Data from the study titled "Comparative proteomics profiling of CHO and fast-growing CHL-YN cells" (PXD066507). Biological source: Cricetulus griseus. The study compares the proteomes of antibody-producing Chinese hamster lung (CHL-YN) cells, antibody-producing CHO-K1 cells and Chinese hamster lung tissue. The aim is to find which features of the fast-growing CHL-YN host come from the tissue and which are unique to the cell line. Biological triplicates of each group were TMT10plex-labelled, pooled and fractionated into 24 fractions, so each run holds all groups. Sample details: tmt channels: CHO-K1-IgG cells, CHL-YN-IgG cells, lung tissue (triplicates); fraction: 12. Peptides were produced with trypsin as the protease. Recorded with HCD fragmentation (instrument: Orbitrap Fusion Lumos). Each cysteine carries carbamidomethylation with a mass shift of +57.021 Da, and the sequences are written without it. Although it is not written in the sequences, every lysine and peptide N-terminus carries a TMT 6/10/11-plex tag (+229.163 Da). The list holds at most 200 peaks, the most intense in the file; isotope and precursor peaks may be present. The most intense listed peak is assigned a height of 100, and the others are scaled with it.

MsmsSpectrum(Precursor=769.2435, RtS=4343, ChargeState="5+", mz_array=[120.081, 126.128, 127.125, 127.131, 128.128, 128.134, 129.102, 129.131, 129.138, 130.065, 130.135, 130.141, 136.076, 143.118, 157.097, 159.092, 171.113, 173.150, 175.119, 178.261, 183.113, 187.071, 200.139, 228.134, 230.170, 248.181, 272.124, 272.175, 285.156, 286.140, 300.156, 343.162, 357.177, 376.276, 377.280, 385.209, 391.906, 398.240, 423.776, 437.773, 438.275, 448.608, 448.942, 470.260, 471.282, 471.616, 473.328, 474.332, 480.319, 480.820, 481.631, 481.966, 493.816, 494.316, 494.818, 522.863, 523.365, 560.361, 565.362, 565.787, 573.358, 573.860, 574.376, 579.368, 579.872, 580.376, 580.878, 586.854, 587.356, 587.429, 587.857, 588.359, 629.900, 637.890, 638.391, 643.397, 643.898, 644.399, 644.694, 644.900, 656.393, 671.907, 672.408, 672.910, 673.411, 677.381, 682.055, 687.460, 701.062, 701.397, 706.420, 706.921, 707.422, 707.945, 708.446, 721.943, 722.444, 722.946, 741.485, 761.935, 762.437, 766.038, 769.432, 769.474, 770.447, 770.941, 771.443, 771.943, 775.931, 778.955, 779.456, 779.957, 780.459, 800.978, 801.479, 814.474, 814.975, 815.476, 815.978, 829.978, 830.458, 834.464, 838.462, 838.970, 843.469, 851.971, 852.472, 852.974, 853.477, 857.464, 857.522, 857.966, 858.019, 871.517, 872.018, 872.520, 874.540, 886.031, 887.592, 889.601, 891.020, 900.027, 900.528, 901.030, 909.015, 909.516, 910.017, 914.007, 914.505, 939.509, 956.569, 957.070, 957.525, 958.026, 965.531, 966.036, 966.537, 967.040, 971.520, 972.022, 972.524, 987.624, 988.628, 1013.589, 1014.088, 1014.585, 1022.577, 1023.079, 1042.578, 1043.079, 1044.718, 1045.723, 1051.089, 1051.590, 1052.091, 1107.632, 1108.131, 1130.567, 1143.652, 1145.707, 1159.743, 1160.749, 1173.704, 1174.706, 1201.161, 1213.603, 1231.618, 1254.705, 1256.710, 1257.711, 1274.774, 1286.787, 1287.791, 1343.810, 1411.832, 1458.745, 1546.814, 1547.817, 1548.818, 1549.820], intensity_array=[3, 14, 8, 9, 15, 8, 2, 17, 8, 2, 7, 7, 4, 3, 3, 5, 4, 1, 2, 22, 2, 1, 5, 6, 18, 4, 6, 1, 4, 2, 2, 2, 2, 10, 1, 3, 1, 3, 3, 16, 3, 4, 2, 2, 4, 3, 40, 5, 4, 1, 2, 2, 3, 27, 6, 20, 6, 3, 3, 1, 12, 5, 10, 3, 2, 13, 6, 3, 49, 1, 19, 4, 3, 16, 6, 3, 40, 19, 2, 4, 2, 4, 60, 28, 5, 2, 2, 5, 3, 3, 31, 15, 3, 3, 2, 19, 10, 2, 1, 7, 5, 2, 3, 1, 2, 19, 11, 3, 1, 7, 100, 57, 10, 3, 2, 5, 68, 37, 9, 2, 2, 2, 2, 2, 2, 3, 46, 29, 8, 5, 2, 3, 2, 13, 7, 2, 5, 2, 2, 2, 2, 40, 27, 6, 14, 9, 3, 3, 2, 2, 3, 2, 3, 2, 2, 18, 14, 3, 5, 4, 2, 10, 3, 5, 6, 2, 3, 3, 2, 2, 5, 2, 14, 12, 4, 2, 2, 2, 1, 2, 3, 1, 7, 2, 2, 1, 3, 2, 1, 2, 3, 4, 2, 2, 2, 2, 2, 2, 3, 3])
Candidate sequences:
1. KGTELWLGVDALGLNIYEHDDKLTPK	99%
Precursor error: +0.3 ppm
Bond coverage: 23 of 25
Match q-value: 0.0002
Order taken from the database: G2-E4
Identified fragments:
reporter: 126.13
reporter: 127.13
reporter: 127.13
reporter: 128.13
reporter: 128.13
int GV-CO: 129.10
reporter: 129.13
reporter: 129.14
reporter: 130.14
reporter: 130.14
imm(Y): 136.08
int LG-CO: 143.12
int GV: 157.10
imm(W): 159.09
int LG: 171.11
int DA: 187.07
int LN-CO: 200.14
int LN: 228.13
cleaved tag: 230.17
int GVD: 272.12
int GLN: 285.16
int VDA: 286.14
int DAL: 300.16
int GVDA: 343.16
int DALG: 357.18
y1: 376.28
y1 isotope: 377.28
int LGVD: 385.21
int LGLN: 398.24
b4++: 437.77
b4++ isotope: 438.28
y8+++: 471.28
y8+++ isotope: 471.62
y2: 473.33
y2 isotope: 474.33
b5++: 494.32
b5++ isotope: 494.82
y5++: 522.86
y5++ isotope: 523.37
y3: 574.38
y6++: 580.38
y6++ isotope: 580.88
b6++: 587.36
b1: 587.43
b6++ isotope: 587.86
b6++ 2nd isotope: 588.36
y7++: 637.89
y7++ isotope: 638.39
b7++: 643.90
b7++ isotope: 644.40
b7++ 2nd isotope: 644.90
b8++: 672.41
b8++ isotope: 672.91
b8++ 2nd isotope: 673.41
y13+++: 682.06
y4: 687.46
y14+++: 701.06
y14+++ isotope: 701.40
y8++: 706.42
y8++ isotope: 706.92
y8++ 2nd isotope: 707.42
b9++: 721.94
b9++ isotope: 722.44
b9++ 2nd isotope: 722.95
y9-H2O++: 761.94
y9-H2O++ isotope: 762.44
y9++: 770.94
y9++ isotope: 771.44
y9++ 2nd isotope: 771.94
b10++: 779.46
b10++ isotope: 779.96
b10++ 2nd isotope: 780.46
b11++: 814.98
b11++ isotope: 815.48
b11++ 2nd isotope: 815.98
y10-H2O++: 843.47
y10++: 852.47
y10++ isotope: 852.97
y10++ 2nd isotope: 853.48
b12++: 871.52
b12++ isotope: 872.02
b12++ 2nd isotope: 872.52
b4: 874.54
b13-H2O++: 891.02
b13++: 900.03
b13++ isotope: 900.53
b13++ 2nd isotope: 901.03
y11++: 909.02
y11++ isotope: 909.52
y11++ 2nd isotope: 910.02
b14++: 956.57
b14++ isotope: 957.07
y12-NH3++: 957.53
y12-NH3++ isotope: 958.03
y12++: 966.04
y12++ isotope: 966.54
y12++ 2nd isotope: 967.04
b5: 987.62
b5 isotope: 988.63
b15++: 1013.59
b15++ isotope: 1014.09
b15++ 2nd isotope: 1014.59
y13++: 1022.58
y13++ isotope: 1023.08
y14-NH3++: 1042.58
y14-NH3++ isotope: 1043.08
y5: 1044.72
y5 isotope: 1045.72
y14++: 1051.09
y14++ isotope: 1051.59
y14++ 2nd isotope: 1052.09
y15++: 1107.63
y15++ isotope: 1108.13
a6: 1145.71
y6: 1159.74
y6 isotope: 1160.75
b6: 1173.70
b6 isotope: 1174.71
y7: 1274.77
b7: 1286.79
b7 isotope: 1287.79
b8: 1343.81
y8: 1411.83